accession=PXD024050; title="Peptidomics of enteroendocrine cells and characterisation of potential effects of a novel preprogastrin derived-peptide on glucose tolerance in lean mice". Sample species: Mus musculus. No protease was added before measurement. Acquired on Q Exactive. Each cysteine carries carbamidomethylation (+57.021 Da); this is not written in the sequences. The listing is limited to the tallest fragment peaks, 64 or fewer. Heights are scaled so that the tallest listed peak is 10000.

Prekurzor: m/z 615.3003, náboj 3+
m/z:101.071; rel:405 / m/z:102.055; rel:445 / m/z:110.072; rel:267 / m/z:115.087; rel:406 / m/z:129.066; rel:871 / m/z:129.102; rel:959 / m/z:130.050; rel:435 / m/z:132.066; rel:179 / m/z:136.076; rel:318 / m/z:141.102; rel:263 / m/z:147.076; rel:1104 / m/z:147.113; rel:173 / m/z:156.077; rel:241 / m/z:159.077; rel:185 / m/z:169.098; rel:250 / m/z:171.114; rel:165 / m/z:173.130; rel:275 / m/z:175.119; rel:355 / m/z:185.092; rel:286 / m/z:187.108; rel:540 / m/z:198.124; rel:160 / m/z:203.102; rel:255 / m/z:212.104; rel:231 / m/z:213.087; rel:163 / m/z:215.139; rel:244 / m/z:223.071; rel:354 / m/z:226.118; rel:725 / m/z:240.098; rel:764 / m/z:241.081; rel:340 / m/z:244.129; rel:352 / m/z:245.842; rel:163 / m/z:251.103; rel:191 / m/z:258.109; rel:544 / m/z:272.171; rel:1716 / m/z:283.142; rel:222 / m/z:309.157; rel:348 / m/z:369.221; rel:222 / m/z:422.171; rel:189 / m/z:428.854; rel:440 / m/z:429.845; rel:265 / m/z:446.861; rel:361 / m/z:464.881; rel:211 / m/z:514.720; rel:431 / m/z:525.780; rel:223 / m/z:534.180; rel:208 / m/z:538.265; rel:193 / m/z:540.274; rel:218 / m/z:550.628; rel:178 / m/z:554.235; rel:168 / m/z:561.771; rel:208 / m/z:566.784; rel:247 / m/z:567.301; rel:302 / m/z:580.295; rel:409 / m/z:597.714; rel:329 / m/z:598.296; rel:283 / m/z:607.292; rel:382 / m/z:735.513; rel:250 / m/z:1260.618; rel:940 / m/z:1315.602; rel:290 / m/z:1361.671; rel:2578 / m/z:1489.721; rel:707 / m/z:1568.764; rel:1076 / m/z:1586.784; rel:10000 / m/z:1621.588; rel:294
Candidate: EQPQTTGGSQATTREPR
Assignment confidence: strong
Runners-up: none
Mods: none; Intensity explained: 60%; Bond coverage: 7 of 16
Matched peaks: y(15) (1586.784), y(13) (1361.671), y(2) (272.171), y(15)-H2O (1568.764), y(12) (1260.618), b(2)-H2O (240.098), internal-QP (226.118), y(14) (1489.721), b(2) (258.109), a(1) (102.055), y(11) 2+ (580.295), Imm-Q (101.071), y(1) (175.119), b(2)-NH3 (241.081), internal-TT-H2O (185.092), internal-TT (203.102), internal-TG (159.077), internal-QP-CO (198.124)